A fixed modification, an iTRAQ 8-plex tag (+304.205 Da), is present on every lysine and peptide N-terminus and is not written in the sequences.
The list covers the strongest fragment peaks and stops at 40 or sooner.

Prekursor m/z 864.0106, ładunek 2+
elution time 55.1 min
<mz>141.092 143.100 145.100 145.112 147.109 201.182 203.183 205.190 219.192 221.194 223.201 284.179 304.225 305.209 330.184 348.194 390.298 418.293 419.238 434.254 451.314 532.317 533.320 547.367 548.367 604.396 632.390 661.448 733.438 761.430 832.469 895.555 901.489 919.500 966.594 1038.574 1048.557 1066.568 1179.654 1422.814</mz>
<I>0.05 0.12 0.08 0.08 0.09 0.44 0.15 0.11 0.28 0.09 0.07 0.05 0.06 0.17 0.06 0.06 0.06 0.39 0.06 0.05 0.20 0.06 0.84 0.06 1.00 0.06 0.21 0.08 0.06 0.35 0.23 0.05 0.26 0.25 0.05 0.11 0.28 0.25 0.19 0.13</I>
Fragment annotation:
| m/z | ion |
|---|---|
| 451.314 | y1 +K |
| 548.367 | y2 +P |
| 661.448 | y3 +L |
| 895.555 | y5 +SF |
| 966.594 | y6 +A |
| 418.293 | b1 +L |
| 533.320 | b2 +D |
| 632.390 | b3 +V |
| 761.430 | b4 +E |
| 832.469 | b5 +A |
| 919.500 | b6 +S |
| 1066.568 | b7 +F |
| 1179.654 | b8 +L |
| 901.489 | b6-H2O |
| 1048.557 | b7-H2O |
| 390.298 | a1 |
| 604.396 | a3 |
| 733.438 | a4 |
| 1038.574 | a7 |
| 305.209 | whole tag |
First choice: LDVEASFLPK [99%]
Monoisotopic mass: 1726.0126 Da
Explained intensity: 70%
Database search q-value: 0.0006
Observed mass: 1726.007 Da
Order not fixed by the main ion series: none

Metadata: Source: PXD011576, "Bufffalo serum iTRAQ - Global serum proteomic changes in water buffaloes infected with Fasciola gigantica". Organism(s): Bos taurus. Experimental condition: material: serum; extract: abundant protein depletion (ProteoMiner), tryptic peptides. Protein digestion was performed with trypsin. These are HCD spectra acquired on LTQ Orbitrap.